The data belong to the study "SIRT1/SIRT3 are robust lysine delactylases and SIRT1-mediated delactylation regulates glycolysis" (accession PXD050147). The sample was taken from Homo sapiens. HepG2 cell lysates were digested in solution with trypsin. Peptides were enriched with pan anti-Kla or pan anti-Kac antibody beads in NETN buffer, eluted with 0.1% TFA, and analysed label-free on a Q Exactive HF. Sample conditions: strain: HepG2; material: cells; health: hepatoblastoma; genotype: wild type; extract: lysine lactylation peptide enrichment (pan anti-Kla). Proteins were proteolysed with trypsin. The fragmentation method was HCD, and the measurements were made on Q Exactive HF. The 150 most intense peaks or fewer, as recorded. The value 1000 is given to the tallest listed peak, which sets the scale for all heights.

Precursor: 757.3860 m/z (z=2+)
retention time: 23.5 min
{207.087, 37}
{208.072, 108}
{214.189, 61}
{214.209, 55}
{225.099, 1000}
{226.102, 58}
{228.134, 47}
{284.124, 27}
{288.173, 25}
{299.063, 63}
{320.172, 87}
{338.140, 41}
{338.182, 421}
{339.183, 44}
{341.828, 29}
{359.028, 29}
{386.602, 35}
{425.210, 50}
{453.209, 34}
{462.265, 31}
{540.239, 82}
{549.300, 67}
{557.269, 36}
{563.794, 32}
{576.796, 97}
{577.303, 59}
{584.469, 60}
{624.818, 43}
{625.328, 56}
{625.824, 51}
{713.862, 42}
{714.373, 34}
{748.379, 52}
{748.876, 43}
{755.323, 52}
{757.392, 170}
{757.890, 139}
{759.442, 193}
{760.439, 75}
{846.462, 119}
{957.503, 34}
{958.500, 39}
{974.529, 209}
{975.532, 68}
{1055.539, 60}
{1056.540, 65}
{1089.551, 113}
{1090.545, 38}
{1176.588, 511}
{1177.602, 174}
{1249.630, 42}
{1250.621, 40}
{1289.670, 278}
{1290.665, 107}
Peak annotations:
207.087  b2-H2O
225.099  b2
226.102  b2 isotope
320.172  b3-H2O
338.182  b3
339.183  b3 isotope
425.210  b4
453.209  int HISD
462.265  y3
540.239  b5
549.300  y4
713.862  y12 2+
748.379  p-H2O 2+
748.876  p-H2O 2+ isotope
755.323  b7
759.442  y6
760.439  y6 isotope
846.462  y7
957.503  y8-NH3
958.500  y8-NH3 isotope
974.529  y8
975.532  y8 isotope
1089.551  y9
1090.545  y9 isotope
1176.588  y10
1289.670  y11
1290.665  y11 isotope
Matches:
#1 SHISDQSPLSSK[Lactyl]R (confidence 0.85)
#2 none of these (confidence 0.15)
PTMs: lactylation on K12
Chemical formula: C62H104N20O24
Calculated monoisotopic mass: 1512.7532 Da
Precursor error: +2.8 ppm
Explained intensity: 70%
Bonds covered: 9 of 12
Protein: Lamina-associated polypeptide 2, isoform alpha (TMPO, P42166)
Species: Homo sapiens
Precursor neutral mass: 1512.757 Da